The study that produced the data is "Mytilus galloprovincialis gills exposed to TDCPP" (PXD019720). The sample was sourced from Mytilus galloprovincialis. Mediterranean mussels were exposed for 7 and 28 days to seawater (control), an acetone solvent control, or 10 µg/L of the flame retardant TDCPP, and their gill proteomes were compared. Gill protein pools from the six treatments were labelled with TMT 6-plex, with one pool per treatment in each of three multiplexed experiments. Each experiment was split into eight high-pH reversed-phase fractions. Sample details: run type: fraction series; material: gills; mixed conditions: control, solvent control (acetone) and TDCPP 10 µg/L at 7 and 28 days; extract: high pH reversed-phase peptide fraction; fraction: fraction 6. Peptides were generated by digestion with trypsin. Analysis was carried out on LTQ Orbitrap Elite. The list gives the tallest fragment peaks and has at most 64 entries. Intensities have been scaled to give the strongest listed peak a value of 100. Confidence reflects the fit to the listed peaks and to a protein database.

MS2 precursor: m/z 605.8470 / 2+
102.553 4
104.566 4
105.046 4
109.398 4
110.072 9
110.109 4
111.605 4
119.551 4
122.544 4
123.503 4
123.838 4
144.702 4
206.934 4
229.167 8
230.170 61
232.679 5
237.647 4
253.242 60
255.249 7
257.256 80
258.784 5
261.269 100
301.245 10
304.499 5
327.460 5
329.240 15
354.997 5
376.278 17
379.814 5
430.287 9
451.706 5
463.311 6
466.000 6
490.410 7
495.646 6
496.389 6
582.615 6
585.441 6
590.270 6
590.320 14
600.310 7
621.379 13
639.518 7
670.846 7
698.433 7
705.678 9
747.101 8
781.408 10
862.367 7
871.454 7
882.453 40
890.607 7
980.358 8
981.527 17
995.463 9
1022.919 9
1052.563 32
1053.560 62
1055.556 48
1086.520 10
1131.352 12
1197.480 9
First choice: (+229.16)-VTC(+57.02)ASSK(+229.16)
Match confidence: 98%
Lower-ranked matches: -
Mods: a TMT 6/10/11-plex tag on the N-terminus, carbamidomethylation on C3 and a TMT 6/10/11-plex tag on K7
Molecular formula: C45[13C]8H93N11[15N]2O16S
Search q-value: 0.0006
Observed mass: 1209.679 Da
Order not shown by the fragments: A4-S5
What each peak is:
mz,ion
230.170,tag ion
301.245,a1
329.240,b1
376.278,y1
430.287,b2
463.311,y2
590.320,b3
621.379,y4
781.408,y5
882.453,y6